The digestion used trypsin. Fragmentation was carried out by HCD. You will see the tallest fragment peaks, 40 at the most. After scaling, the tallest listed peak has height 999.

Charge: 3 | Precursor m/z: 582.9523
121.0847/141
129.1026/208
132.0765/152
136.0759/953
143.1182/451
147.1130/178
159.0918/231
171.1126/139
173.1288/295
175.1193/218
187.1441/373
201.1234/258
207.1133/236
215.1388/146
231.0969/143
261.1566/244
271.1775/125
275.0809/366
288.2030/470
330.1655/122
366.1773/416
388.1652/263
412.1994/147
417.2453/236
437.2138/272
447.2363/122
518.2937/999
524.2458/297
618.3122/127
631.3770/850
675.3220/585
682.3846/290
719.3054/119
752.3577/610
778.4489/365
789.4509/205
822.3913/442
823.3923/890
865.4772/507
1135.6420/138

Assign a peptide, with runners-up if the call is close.
1. NC(cam)LTETYSFLTELR - 99%

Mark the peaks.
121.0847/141 none
129.1026/208 none
132.0765/152 none
136.0759/953 Imm-Y
143.1182/451 none
147.1130/178 none
159.0918/231 none
171.1126/139 none
173.1288/295 none
175.1193/218 y1
187.1441/373 LT-CO internal
201.1234/258 none
207.1133/236 none
215.1388/146 LT internal
231.0969/143 TE internal
261.1566/244 none
271.1775/125 y2-NH3
275.0809/366 b2
288.2030/470 y2
330.1655/122 none
366.1773/416 none
388.1652/263 b3
412.1994/147 none
417.2453/236 y3
437.2138/272 none
447.2363/122 none
518.2937/999 y4
524.2458/297 none
618.3122/127 none
631.3770/850 y5
675.3220/585 none
682.3846/290 none
719.3054/119 b6
752.3577/610 none
778.4489/365 y6
789.4509/205 none
822.3913/442 none
823.3923/890 none
865.4772/507 y7
1135.6420/138 none
Further peaks fit a co-eluting peptide: DLHASLDAVFGGNWNK, 3+, precursor 581.95. Ions: 147.1130 y1, 261.1566 y2, 366.1773 b3, 437.2138 b4, 447.2363 y3, 524.2458 b5, 675.3220 y6, 752.3577 b7, 822.3913 y7, 823.3923 b8